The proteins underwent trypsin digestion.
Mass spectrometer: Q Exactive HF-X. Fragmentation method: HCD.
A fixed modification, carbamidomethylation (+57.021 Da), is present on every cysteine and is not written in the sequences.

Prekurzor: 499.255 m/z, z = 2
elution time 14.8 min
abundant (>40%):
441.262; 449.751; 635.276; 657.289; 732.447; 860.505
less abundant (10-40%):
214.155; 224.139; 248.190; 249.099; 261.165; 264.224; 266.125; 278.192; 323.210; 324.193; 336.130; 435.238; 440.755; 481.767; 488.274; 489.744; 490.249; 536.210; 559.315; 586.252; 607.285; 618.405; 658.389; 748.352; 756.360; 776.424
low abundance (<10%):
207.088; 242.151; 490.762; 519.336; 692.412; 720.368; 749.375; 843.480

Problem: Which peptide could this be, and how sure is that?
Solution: QLVAGNS[+79.9663]PK[+4.0251] [0.99]

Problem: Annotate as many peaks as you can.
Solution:
214.155	a2
224.139	b2-H2O
242.151	b2
248.190	y2
323.210	b3-H2O
324.193	b3-NH3
488.274	y5-H3PO4
490.249	parent-H2O++
559.315	y6-H3PO4
586.252	y5
657.289	y6
756.360	y7

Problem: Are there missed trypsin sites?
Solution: None were missed.

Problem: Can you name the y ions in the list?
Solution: y2, y5, y6 and y7.

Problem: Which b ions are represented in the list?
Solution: b2.